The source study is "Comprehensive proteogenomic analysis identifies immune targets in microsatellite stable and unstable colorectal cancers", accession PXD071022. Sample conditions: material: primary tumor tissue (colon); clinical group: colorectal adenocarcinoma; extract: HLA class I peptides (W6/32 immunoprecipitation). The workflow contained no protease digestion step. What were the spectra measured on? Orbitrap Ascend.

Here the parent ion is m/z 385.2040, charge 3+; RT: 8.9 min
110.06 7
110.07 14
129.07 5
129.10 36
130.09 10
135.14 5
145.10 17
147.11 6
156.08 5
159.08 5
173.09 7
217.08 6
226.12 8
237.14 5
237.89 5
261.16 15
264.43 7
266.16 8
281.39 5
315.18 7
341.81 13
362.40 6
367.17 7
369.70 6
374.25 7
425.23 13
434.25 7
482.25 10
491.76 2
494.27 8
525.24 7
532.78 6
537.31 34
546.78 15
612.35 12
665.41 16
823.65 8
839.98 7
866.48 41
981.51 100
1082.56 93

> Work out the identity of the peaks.
147.11: y1+, 374.25: y3+, 537.31: y4+, 665.41: y5+, 866.48: y7+, 981.51: y8+, 1082.56: y9+, 173.09: b2+, 129.10: y1-H2O+, 130.09: y1-NH3+, 425.23: y7-NH3++, 482.25: y8-H2O++, 532.78: y9-H2O++, 145.10: a2+, 217.08: int TD

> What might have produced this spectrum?
#1 ATDSNKYRAK (prob. 99%)

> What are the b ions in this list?
b2.

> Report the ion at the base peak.
m/z: 981.51 | Ion: y8+ | Description: the last 8 residues (DSNKYRAK), charge 1+

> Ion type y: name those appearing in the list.
y1, y3, y4, y5, y7, y8 and y9.

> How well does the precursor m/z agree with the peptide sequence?
The calculated m/z is 385.2035, so the error is +1.2 ppm.